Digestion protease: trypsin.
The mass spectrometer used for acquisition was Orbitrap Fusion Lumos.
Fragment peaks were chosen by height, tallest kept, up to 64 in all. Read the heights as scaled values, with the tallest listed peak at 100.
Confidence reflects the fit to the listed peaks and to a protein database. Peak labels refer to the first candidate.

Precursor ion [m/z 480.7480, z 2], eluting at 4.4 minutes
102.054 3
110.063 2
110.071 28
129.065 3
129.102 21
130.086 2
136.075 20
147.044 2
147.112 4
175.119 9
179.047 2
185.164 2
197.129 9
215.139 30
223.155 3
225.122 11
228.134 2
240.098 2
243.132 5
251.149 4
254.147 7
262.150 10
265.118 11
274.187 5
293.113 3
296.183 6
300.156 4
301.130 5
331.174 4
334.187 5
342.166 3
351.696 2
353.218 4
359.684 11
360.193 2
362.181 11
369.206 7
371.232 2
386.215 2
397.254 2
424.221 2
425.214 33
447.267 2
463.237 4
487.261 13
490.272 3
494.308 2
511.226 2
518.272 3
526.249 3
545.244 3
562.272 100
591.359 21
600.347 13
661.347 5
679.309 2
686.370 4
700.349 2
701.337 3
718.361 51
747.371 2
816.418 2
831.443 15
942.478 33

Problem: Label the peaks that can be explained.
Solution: 175.119 = y1 +R, 262.150 = y2 +S, 425.214 = y3 +Y, 562.272 = y4 +H, 661.347 = y5 +V, 331.174 = y5++, 718.361 = y6 +G, 359.684 = y6++, 831.443 = y7 +L, 243.132 = b2 +EL, 300.156 = b3 +G, 545.244 = y4-NH3, 700.349 = y6-H2O, 701.337 = y6-NH3, 225.122 = b2-H2O, 518.272 = b5-H2O, 102.054 = a1, 215.139 = a2, 301.130 = internal HY, 110.071 = H immonium, 136.075 = Y immonium

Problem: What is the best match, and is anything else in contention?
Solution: ELGVHYSR 99%

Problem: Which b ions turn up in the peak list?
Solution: b2 and b3.

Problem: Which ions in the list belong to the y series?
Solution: y1, y2, y3, y4, y5, y6 and y7.